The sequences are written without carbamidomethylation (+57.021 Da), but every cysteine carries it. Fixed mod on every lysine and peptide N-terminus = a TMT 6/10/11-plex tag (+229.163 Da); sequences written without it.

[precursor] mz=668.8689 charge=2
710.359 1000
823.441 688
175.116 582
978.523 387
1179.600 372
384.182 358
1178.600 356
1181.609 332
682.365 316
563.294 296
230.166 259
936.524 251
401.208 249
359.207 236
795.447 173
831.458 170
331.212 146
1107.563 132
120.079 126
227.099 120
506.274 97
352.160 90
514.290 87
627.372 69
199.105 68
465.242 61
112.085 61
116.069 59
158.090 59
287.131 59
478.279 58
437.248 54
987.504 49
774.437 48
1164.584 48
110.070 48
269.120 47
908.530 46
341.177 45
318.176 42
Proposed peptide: EFGFIIPER, confident, 99%
Formula: C61[13C]4H98N13[15N]O16 | Monoisotopic mass: 1335.7390 Da | Cleavages seen: 7 of 8 | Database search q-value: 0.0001 | Protein match: 5-oxoprolinase (Oplah, Q8K010) | Residues: 619-627 | Precursor neutral mass: 1335.723 Da | Residues whose order the peaks leave open: P7-E8
Annotated peaks:
- 112.09: R-NH3 immonium
- 120.08: F immonium
- 158.09: y1-NH3
- 175.12: y1
- 199.11: int. PE-CO
- 227.10: int. PE
- 230.17: whole tag
- 287.13: y2-NH3
- 318.18: int. GFI
- 331.21: a1
- 352.16: int. FGF
- 359.21: b1
- 384.18: y3-NH3
- 401.21: y3
- 465.24: int. FGFI
- 478.28: a2
- 506.27: b2
- 514.29: y4
- 563.29: b3
- 627.37: y5
- 682.37: a4
- 710.36: b4
- 774.44: y6
- 795.45: a5
- 823.44: b5
- 831.46: y7
- 908.53: a6
- 936.52: b6
- 978.52: y8

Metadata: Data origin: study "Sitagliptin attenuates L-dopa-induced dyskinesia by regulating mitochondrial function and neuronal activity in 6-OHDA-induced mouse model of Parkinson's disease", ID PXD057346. Species of origin: Mus musculus. Sample details: run type: fraction series; material: striatum; mixed conditions: vehicle + L-dopa and sitagliptin + L-dopa; fraction: fraction 01. The digesting enzyme was trypsin. Mass spectrometer: Orbitrap Exploris 240. Fragmentation method: HCD.